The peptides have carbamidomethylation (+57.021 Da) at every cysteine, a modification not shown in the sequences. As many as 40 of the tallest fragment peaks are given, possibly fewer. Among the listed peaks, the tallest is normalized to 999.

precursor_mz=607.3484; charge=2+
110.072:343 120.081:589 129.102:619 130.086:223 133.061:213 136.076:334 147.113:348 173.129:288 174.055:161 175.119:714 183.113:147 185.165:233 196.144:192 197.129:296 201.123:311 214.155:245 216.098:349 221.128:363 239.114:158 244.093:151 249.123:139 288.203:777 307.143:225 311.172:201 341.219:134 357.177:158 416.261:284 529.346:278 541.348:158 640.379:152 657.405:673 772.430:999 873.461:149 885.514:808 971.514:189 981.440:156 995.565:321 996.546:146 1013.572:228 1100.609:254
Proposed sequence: LSQLDQLQLR - 0.99
Mods: none; Theoretical neutral mass: 1212.6826 Da; Cleavages seen: 9 of 9; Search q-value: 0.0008; Stretches of unproven order: none
Peak assignments:
772.430,y6
885.514,y7
288.203,y2
175.119,y1
657.405,y5
216.098,internal SQ
995.565,y8-H2O
201.123,b2
173.129,a2
416.261,y3
529.346,y4
1100.609,y9
1013.572,y8
311.172,b3-H2O
357.177,internal QLD
640.379,y5-NH3
244.093,internal DQ
183.113,b2-H2O
996.546,y8-NH3

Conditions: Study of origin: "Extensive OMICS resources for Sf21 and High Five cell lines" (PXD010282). The study covers Spodoptera frugiperda and Trichoplusia ni. Experimental condition: strain: Sf21; material: cells; extract: tryptic peptides, high pH reversed-phase prefractionated; method: MaxQuant Andromeda peak list, HCD FTMS. Protease: trypsin. The software merged each recognised isotope cluster into one peak at charge 1.